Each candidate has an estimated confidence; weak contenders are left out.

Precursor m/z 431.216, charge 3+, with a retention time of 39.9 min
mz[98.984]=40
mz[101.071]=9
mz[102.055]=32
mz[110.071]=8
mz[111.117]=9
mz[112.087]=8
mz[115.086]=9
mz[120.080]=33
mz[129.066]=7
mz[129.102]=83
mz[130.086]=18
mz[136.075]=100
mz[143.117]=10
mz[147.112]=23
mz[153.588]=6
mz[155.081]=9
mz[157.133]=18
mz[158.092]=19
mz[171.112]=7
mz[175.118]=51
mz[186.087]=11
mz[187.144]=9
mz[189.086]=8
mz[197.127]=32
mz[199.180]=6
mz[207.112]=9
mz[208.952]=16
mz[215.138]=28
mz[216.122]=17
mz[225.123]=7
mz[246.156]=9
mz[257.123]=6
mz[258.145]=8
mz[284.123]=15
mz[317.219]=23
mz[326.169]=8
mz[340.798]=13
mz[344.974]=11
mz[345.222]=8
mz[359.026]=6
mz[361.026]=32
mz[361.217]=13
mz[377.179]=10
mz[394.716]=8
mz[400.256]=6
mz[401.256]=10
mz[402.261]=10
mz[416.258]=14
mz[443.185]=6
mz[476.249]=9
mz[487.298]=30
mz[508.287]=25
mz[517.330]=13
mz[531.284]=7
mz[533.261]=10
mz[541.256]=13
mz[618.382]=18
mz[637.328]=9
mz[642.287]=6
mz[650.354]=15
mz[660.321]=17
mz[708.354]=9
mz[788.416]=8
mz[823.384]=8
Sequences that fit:
1. NAAADQAYAAVAR: 0.99
Elemental formula: C54H86N18O19; Share of listed intensity explained: 29%; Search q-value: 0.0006; Protein: Lipoprotein LPP20-like domain-containing protein (NITMOv2_3175, A0A0K2GFE9); Position in protein: 59-71; Species: Nitrospira moscoviensis; Neutral mass: 1290.626 Da; Order not fixed by the main ion series: N1-A2, A4-D5, Q6-A7
Fragment assignments: immonium Q (101.071), immonium R-NH3 (112.087), immonium Y (136.075), a2 (158.092), y1 (175.118), b2 (186.087), y2 (246.156), b3 (257.123), y3 (345.222), AYAA internal (377.179), y4 (416.258), b5 (443.185), y5 (487.298), b7 (642.287), y6 (650.354)

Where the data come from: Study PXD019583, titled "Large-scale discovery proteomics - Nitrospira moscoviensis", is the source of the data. Origin (species): Nitrospira moscoviensis. The sample: run type: fraction series; strain: M-1; genome: NZ_CP011801.1; material: cells; medium: NOB mineral salts medium with nitrite; setting: membrane bioreactor, steady state; extract: soluble protein fraction, high pH reversed-phase fractionated; fraction: high pH fraction 3. Digestion of the proteins employed trypsin. Spectra from Q Exactive.